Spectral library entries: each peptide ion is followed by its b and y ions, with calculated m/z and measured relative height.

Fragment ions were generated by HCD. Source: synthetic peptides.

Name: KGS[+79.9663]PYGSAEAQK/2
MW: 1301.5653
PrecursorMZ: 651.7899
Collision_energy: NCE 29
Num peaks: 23
147.113 240 y1
186.124 200 b2
275.171 100 y2
346.208 210 y3
353.122 330 b3
475.251 60 y4
475.733 90 y9++
479.189 70 b9++
514.708 50 b10++
546.288 50 y5
613.238 70 b5
633.320 40 y6
670.260 40 b6
690.342 200 y7
757.292 40 b7
828.329 70 b8
853.405 70 y8
950.458 999 y9
957.371 260 b9
1028.408 190 b10
1117.456 30 y10
1156.467 180 b11
1174.478 120 y11

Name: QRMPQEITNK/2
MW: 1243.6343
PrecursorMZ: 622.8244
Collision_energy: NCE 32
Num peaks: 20
147.113 376 y1
261.156 492 y2
285.167 130 b2
321.163 58 b5++
362.203 507 y3
385.684 232 b6++
415.224 43 y7++
416.207 130 b3
442.226 43 b7++
475.287 174 y4
492.750 130 b8++
549.772 58 b9++
604.330 43 y5
641.319 188 b5
770.361 999 b6
829.441 116 y7
883.445 521 b7
960.482 58 y8
984.493 391 b8
1098.536 203 b9

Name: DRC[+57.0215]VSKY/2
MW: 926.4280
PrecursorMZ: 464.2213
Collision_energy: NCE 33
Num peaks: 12
182.081 370 y1
272.135 90 b2
309.637 60 b5++
310.176 140 y2
373.684 30 b6++
397.208 40 y3
406.708 70 y6++
432.166 240 b3
531.234 440 b4
618.266 999 b5
656.307 20 y5
746.361 400 b6

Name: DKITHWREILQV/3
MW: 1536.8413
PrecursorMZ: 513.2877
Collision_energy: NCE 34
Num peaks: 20
118.086 390 y1
244.129 160 b2
246.145 50 y2
298.164 30 b5++
357.213 120 b3
458.261 40 b4
469.254 100 b7++
533.775 500 b8++
540.801 10 y8++
590.317 999 b9++
591.325 130 y9++
595.320 60 b5
646.859 739 b10++
647.867 130 y10++
710.888 200 b11++
757.457 10 y6
937.500 40 b7
943.536 10 y7
1066.543 20 b8
1179.627 20 b9

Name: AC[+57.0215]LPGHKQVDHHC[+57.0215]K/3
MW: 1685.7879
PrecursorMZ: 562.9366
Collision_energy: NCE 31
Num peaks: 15
147.113 20 y1
232.075 420 b2
307.143 70 y2
345.159 40 b3
444.202 40 y3
581.261 100 y4
594.788 60 y9++
623.299 50 y10++
671.825 999 y11++
696.288 20 y5
728.367 370 y12++
770.848 20 b13++
808.383 40 y13++
923.415 30 y7
1051.510 20 y8

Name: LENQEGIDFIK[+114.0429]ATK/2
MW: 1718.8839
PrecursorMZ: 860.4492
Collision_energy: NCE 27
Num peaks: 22
147.113 80 y1
243.134 220 b2
248.160 110 y2
319.198 290 y3
357.177 150 b3
485.235 150 b4
561.336 310 y4
614.278 190 b5
618.335 60 y10++
674.420 90 y5
739.386 330 y12++
784.384 50 b7
821.488 230 y6
899.411 70 b8
936.515 709 y7
1049.599 180 y8
1106.620 999 y9
1159.563 50 b10
1235.663 609 y10
1363.722 110 y11
1401.701 60 b11
1477.765 100 y12

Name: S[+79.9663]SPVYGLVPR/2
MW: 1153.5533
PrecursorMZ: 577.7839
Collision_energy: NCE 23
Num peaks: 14
175.119 20 y1
272.172 310 y2
352.090 10 b3
371.240 160 y3
450.769 999 y8++
451.159 60 b4
484.324 50 y4
494.285 30 y9++
541.346 410 y5
614.222 30 b5
704.409 380 y6
803.477 260 y7
883.396 10 b8
900.530 80 y8

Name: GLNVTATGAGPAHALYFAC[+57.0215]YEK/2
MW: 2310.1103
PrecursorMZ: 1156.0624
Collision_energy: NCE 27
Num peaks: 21
285.156 130 b3
384.224 140 b4
485.272 100 b5
556.309 100 b6
599.249 120 y4
670.286 100 y5
817.355 200 y6
913.930 110 y17++
964.454 140 y18++
1071.010 210 y20++
1093.502 100 y8
1147.585 999 b13
1164.539 130 y9
1218.623 110 b14
1331.707 140 b15
1469.688 150 y12
1494.770 130 b16
1526.710 380 y13
1641.838 100 b17
1654.768 110 y15
1755.816 160 y16

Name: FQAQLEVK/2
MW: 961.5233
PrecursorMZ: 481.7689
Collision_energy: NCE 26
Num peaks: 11
147.113 60 y1
246.181 110 y2
276.134 340 b2
347.171 50 b3
375.224 40 y3
408.235 40 y7++
488.308 80 y4
616.366 90 y5
687.404 999 y6
717.357 10 b6
815.462 110 y7

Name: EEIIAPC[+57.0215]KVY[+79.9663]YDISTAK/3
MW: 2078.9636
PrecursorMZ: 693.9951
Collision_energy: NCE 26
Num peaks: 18
147.113 30 y1
218.150 20 y2
259.092 200 b2
319.198 20 y3
372.177 100 b3
406.230 30 y4
485.261 30 b4
519.314 50 y5
556.298 20 b5
714.317 50 y11++
762.844 999 y12++
797.404 40 y7
798.362 759 y13++
854.904 290 y14++
911.446 170 y15++
1040.434 50 y8
1139.502 30 y9
1267.597 10 y10

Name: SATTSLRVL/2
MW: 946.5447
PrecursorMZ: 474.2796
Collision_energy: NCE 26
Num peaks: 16
132.102 60 y1
159.076 500 b2
231.170 50 y2
260.124 190 b3
344.721 40 y6++
359.198 20 b7++
387.271 110 y3
395.245 140 y7++
408.732 20 b8++
500.355 270 y4
587.388 999 y5
688.435 879 y6
717.389 90 b7
789.483 929 y7
816.457 60 b8
860.520 30 y8

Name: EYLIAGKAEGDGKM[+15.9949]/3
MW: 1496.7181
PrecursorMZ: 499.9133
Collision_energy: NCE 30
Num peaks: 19
166.053 240 y1
293.113 190 b2
294.148 20 y2
351.170 100 y3
406.197 40 b3
426.200 70 y8++
454.711 340 y9++
466.197 20 y4
490.229 999 y10++
519.281 10 b4
523.218 130 y5
546.771 490 y11++
590.318 20 b5
603.313 250 y12++
652.261 80 y6
723.298 170 y7
851.393 10 y8
908.414 50 y9
979.451 60 y10

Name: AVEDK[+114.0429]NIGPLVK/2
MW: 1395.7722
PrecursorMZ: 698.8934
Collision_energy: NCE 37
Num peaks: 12
147.113 500 y1
171.113 340 b2
246.181 390 y2
456.318 380 y4
513.340 999 y5
626.424 280 y6
740.466 310 y7
771.363 60 b6
941.469 60 b8
982.604 160 y8
1097.631 160 y9
1226.674 160 y10